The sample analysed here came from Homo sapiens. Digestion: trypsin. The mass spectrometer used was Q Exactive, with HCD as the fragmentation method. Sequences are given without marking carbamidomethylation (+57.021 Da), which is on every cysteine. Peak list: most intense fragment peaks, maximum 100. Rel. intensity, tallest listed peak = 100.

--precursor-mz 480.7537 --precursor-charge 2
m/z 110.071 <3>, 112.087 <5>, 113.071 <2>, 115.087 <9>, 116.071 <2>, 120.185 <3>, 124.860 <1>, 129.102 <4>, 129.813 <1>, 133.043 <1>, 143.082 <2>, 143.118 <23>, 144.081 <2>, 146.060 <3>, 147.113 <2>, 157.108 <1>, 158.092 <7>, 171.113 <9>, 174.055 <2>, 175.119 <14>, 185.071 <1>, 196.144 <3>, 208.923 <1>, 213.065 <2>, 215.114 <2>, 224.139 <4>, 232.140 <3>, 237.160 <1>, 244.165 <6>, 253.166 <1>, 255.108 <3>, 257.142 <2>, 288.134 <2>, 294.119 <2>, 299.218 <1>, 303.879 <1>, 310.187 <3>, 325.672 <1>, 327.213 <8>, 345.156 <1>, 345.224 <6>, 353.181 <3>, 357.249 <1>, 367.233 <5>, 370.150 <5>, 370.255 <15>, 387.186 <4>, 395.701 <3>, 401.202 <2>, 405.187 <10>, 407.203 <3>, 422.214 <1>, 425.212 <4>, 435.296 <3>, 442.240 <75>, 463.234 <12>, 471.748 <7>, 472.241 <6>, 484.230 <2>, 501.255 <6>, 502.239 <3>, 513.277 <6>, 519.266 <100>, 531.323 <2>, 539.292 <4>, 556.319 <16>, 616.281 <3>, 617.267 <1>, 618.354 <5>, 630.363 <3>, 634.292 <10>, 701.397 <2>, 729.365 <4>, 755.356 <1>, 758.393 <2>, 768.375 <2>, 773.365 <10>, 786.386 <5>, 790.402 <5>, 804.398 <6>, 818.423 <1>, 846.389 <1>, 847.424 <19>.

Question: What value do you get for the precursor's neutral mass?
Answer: The neutral mass is 959.493 Da, from (m/z − 1.00728) × 2.

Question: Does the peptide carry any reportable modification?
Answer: Yes, specifically oxidation to kynurenine on W6.

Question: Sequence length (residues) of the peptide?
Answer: 8 residues long.

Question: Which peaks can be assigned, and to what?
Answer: 175.119 is y1 +R; 232.140 is y2 +G; 422.214 is y3 +W(+3.99); 519.266 is y4 +P; 634.292 is y5 +D; 395.701 is y6^2+ +R; 171.113 is b2 +GL; 327.213 is b3 +R; 442.240 is b4 +D; 539.292 is b5 +P; 729.365 is b6 +W(+3.99); 786.386 is b7 +G; 157.108 is y1-H2O; 158.092 is y1-NH3; 215.114 is y2-NH3; 405.187 is y3-NH3; 501.255 is y4-H2O; 502.239 is y4-NH3; 616.281 is y5-H2O; 617.267 is y5-NH3; 773.365 is y6-NH3; 387.186 is y6-NH3^2+; 310.187 is b3-NH3; 425.212 is b4-NH3; 768.375 is b7-H2O; 143.118 is a2; 299.218 is a3; 758.393 is a7; 471.748 is prec-H2O^2+; 472.241 is prec-NH3^2+; 288.134 is internal PW(+3.99); 345.156 is internal PW(+3.99)G; 112.087 is imm. R-NH3

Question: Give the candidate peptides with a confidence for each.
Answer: GLRDPW(+3.99)GR, probability 90%

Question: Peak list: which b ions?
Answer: b2, b3, b4, b5, b6 and b7.

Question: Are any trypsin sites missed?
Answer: Missed cleavage count: 1; located after R3.

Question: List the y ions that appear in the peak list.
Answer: y1, y2, y3, y4, y5 and y6.